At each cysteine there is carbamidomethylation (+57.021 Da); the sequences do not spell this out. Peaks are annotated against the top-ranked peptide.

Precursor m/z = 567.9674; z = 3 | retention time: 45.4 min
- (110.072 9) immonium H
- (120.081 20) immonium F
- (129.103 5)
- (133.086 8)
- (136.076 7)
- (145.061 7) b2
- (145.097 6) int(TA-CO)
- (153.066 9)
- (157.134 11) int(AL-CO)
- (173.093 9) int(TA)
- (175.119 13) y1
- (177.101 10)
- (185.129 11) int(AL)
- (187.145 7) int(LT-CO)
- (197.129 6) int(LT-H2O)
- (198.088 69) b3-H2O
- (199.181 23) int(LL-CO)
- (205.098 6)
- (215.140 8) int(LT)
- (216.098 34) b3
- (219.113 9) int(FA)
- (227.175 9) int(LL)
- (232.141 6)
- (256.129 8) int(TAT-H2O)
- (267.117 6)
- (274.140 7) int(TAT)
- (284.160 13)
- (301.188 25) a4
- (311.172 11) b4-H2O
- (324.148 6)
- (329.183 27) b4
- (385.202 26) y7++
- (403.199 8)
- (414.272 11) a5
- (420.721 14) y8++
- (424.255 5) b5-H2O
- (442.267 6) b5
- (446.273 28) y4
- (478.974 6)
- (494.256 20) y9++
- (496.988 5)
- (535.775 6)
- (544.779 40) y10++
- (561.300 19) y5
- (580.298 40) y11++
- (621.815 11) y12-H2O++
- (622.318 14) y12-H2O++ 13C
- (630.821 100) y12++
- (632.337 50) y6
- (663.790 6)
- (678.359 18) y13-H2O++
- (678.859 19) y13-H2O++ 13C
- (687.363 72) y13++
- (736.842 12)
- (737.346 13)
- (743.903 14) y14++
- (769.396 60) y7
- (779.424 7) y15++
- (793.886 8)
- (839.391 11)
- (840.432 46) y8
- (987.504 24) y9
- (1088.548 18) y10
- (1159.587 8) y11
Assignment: GSALLTATFAHADSALR, high
Calculated mass: 1700.8846 Da; Cleavages seen: 13 of 16; Taxon: Homo sapiens; Neutral mass: 1700.880 Da

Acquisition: This one is from Homo sapiens. The technique used to fragment the peptides was HCD.